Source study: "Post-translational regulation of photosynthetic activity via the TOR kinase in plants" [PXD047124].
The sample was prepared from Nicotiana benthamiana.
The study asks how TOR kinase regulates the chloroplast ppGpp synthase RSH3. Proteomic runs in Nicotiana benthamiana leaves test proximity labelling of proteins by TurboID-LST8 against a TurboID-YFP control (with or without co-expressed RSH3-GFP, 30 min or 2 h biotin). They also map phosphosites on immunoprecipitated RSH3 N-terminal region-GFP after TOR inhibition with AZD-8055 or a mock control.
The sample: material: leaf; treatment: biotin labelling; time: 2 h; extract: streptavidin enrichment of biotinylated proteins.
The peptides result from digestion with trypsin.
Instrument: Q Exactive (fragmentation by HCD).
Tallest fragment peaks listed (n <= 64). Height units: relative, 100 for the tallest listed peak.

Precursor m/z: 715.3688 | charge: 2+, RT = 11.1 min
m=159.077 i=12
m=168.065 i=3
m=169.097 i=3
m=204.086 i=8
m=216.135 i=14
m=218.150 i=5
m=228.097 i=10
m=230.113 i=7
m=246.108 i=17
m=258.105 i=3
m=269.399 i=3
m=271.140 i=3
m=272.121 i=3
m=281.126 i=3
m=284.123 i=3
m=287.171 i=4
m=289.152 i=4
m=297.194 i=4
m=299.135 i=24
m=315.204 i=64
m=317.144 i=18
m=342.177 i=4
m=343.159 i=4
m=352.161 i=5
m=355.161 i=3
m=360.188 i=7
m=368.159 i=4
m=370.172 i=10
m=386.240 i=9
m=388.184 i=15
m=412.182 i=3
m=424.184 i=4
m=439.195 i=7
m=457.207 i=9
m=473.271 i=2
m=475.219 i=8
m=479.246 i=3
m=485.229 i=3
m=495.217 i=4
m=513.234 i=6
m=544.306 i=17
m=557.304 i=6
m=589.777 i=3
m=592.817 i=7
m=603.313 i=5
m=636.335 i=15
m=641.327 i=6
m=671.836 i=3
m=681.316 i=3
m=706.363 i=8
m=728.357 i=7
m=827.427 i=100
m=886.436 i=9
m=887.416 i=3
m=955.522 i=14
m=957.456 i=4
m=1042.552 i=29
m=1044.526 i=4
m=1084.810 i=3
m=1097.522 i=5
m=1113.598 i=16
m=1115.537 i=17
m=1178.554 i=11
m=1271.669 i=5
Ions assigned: no ion series assigned
Ranking: not identified
Neutral mass: 1428.723 Da